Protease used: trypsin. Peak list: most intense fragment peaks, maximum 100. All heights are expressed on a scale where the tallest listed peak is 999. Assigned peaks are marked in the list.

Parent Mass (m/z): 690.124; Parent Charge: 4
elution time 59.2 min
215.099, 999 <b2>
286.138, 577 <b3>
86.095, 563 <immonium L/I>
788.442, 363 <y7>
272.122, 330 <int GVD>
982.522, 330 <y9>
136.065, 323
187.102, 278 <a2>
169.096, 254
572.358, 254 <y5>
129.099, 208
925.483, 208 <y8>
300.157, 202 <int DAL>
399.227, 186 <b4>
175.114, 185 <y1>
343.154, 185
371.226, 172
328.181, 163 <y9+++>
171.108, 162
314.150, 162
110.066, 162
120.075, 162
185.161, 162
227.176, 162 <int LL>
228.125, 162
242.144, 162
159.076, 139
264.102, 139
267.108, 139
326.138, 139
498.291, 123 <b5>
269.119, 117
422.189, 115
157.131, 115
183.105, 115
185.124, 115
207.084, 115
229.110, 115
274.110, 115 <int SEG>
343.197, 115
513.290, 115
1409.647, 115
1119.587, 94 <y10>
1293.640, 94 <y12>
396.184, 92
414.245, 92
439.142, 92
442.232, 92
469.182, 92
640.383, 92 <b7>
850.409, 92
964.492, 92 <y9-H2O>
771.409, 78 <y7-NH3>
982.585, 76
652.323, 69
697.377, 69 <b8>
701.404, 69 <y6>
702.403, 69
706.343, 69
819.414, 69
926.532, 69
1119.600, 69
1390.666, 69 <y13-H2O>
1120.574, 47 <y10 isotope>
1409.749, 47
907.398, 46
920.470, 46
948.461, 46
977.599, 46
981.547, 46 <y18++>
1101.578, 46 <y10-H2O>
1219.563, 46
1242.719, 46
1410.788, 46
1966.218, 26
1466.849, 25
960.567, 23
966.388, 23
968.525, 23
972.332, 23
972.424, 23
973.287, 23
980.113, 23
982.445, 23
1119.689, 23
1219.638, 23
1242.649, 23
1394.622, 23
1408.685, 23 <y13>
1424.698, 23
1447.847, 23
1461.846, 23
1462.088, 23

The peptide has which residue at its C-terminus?
Arginine (R)

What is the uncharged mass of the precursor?
With 1.00728 as the proton mass, (m/z − 1.00728) × 4 = 2756.467 Da.

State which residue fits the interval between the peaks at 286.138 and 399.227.
The gap is 113.089, which matches leucine or isoleucine (L/I), residue mass 113.084.

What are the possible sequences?
VDALVAAGVDVLLIDSSHGHSEGVLQR [confident]

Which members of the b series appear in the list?
b2, b3, b4, b5, b7 and b8.

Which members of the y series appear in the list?
y1, y5, y6, y7, y8, y9, y10, y12, y13 and y18.

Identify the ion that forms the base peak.
m/z 215.099 is labelled b2, which refers to the first 2 residues (VD), charge 1+.

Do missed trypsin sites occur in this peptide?
Missed cleavages: none.